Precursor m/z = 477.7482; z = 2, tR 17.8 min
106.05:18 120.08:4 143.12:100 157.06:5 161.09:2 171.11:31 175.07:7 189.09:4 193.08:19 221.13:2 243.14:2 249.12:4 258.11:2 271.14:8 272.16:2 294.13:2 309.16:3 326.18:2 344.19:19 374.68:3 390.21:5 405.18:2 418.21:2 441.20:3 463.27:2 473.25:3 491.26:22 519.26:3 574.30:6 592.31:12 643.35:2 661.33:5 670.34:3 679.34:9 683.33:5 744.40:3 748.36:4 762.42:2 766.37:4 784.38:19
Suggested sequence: AVTK(gg)FTSS
Probability: 99%
Modified residues: a diglycine remnant of ubiquitin on K4
Elemental formula: C41H67N11O15
Theoretical neutral mass: 953.4818 Da
Precursor error: +0.0 ppm
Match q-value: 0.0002
Precursor neutral mass: 953.482 Da
Interpreted peaks: y1 (106.05) | y2 (193.08) | y3 (294.13) | y4 (441.20) | y5 (683.33) | y6 (784.38) | b2 (171.11) | b3 (272.16) | b6 (762.42) | y2-H2O (175.07) | y6-H2O (766.37) | b5-H2O (643.35) | b6-H2O (744.40) | a2 (143.12) | internal-TS-CO (161.09) | internal-TS (189.09) | internal-FT-CO (221.13) | internal-FT (249.12) | internal-TK(gg)-H2O (326.18) | internal-TK(gg) (344.19) | internal-K(gg)F (390.21) | internal-TK(gg)F-H2O (473.25) | internal-TK(gg)F (491.26) | internal-TK(gg)FT (592.31) | F immonium (120.08)

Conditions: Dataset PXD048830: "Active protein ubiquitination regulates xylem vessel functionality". The analysed material came from Arabidopsis thaliana. Sample details: material: seedling; treatment: dexamethasone (DEX); dose: 10 uM; time: 6 h; medium: Murashige and Skoog medium; extract: ubiquitin remnant (K-ε-GG) peptide immunoprecipitation. Peptides were produced with trypsin as the protease. Instrument: Q Exactive Plus (fragmentation by HCD).